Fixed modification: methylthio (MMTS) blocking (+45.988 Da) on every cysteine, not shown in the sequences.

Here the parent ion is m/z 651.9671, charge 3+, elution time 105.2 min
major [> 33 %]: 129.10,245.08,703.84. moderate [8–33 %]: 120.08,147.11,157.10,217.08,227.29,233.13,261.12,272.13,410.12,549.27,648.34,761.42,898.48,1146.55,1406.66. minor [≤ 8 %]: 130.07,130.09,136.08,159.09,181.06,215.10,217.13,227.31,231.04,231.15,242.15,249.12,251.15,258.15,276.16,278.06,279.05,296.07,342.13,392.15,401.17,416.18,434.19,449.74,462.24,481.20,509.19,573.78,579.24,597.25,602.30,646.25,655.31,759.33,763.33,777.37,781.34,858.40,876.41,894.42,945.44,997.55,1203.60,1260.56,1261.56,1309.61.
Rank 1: GVDEFPYCVHLVSWEK, probability 0.99
PTMs: only the fixed ones | Formula: C90H128N20O25S2 | Explained intensity: 80% | Cleavages seen: 14 of 15 | Species: Arabidopsis thaliana | Residues the ladder does not order: G1-V2
Ions assigned: 120.08 = Imm-F | 129.10 = a2 | 130.09 = y1-NH3 | 136.08 = Imm-Y | 147.11 = y1 | 157.10 = b2 | 159.09 = Imm-W | 215.10 = internal VD | 217.08 = internal DE-CO | 233.13 = internal PY-CO | 245.08 = internal DE | 251.15 = internal HL | 258.15 = y2-H2O | 261.12 = internal PY | 272.13 = b3 | 276.16 = y2 | 392.15 = internal DEF | 401.17 = b4 | 410.12 = internal PYC | 449.74 = y7++ | 462.24 = y3 | 509.19 = internal PYCV | 549.27 = y4 | 573.78 = y9++ | 646.25 = internal PYCVH | 648.34 = y5 | 655.31 = y10++ | 703.84 = y11++ | 759.33 = internal PYCVHL | 761.42 = y6 | 777.37 = y12++ | 898.48 = y7 | 997.55 = y8 | 1146.55 = y9 | 1309.61 = y10 | 1406.66 = y11

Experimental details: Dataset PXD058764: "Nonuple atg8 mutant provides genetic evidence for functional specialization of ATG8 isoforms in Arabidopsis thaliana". Sample: Arabidopsis thaliana. Experimental condition: strain: Col-0; material: seedlings, 7-day-old; extract: streptavidin pull-down of biotinylated proteins, on-bead trypsin digest. Digestion was done with trypsin. Acquisition details: instrument Orbitrap Exploris 480, fragmentation HCD.